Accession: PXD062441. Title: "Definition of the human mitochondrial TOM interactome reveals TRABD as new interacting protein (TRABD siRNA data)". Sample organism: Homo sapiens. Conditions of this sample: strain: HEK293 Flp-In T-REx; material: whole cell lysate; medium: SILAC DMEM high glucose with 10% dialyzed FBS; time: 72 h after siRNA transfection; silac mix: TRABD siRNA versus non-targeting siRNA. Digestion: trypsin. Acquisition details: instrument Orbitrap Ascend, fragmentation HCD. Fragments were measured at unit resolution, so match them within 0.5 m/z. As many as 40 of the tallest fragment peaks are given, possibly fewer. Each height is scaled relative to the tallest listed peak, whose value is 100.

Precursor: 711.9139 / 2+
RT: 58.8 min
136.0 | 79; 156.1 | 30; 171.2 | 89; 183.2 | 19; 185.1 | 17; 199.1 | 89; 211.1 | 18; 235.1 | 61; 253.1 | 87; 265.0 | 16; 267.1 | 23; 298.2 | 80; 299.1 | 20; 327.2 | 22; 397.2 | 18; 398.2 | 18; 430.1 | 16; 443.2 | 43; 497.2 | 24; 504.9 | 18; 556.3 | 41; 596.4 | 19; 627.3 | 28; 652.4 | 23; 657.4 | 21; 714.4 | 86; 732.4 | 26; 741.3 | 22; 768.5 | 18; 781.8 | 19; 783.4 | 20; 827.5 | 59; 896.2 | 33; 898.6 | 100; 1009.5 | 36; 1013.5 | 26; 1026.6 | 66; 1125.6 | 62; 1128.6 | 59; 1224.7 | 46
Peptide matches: {"VVVVQAISALC(cam)QK(+8)": "99%"}
Molecular formula: C56[13C]6H111N15[15N]2O18S | Theoretical neutral mass: 1421.8156 Da | Precursor error: -1.6 ppm | Explained intensity: 55% | Backbone bonds with an ion: 9 of 12 | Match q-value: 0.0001 | Measured neutral mass: 1421.813 Da | Residues the ladder does not order: C11-K13
Matched peaks: y8 at 898.6, b2 at 199.1, a2 at 171.2, y6 at 714.4, b3 at 298.2, y9 at 1026.6, y10 at 1125.6, y7 at 827.5, y11 at 1224.7, y3 at 443.2, y4 at 556.3, y9-NH3 at 1009.5, y5 at 627.3, b6 at 596.4, y9-H2O++ at 504.9, b4 at 397.2